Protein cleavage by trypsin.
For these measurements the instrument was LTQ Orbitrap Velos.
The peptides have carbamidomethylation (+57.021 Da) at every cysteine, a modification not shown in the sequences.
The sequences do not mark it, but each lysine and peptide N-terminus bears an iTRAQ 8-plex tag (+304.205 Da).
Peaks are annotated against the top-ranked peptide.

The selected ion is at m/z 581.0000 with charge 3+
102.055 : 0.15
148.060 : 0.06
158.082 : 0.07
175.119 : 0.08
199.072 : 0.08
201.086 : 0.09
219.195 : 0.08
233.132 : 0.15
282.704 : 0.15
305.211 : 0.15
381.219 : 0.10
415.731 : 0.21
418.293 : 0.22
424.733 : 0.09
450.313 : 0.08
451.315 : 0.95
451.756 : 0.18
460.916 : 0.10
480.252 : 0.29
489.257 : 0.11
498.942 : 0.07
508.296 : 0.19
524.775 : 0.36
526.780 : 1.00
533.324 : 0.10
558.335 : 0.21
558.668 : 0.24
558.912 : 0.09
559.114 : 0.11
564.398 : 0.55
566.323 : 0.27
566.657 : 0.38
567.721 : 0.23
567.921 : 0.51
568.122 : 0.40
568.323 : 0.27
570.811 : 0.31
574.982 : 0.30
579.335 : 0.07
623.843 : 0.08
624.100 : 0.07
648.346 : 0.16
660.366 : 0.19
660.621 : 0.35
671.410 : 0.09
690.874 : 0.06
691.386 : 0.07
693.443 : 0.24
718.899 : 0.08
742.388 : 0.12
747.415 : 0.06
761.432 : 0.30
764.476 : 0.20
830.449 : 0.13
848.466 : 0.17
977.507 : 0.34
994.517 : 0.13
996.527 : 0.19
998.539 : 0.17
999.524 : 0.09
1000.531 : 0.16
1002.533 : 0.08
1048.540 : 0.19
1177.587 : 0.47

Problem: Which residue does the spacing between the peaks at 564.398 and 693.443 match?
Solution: Observed difference: 129.045. Matching residue: glutamate (E). Residue mass: 129.043.

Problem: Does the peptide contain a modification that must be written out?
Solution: Yes, this peptide has deamidation on Q1.

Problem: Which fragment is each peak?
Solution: 451.315 is y1+ +K, 564.398 is y2+ +I, 282.704 is y2++, 693.443 is y3+ +E, 764.476 is y4+ +A, 533.324 is b2+ +Q[Deamidated]V, 648.346 is b3+ +D, 761.432 is b4+ +L, 848.466 is b5+ +S, 977.507 is b6+ +E, 1048.540 is b7+ +A, 1177.587 is b8+ +E, 830.449 is b5-H2O+, 102.055 is imm. E, 305.211 is cleaved tag

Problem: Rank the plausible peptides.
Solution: Q[Deamidated]VDLSEAEIK
How sure: near certain

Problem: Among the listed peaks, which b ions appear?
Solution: b2, b3, b4, b5, b6, b7 and b8.

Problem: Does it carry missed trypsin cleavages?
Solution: None.

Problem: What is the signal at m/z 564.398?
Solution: m/z: 564.398 | Ion: y2+ | Description: the last 2 residues (IK), charge 1+

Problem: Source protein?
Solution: Serine/threonine-protein phosphatase (PHATRDRAFT_50645, B7FRF1), residues 37 to 46.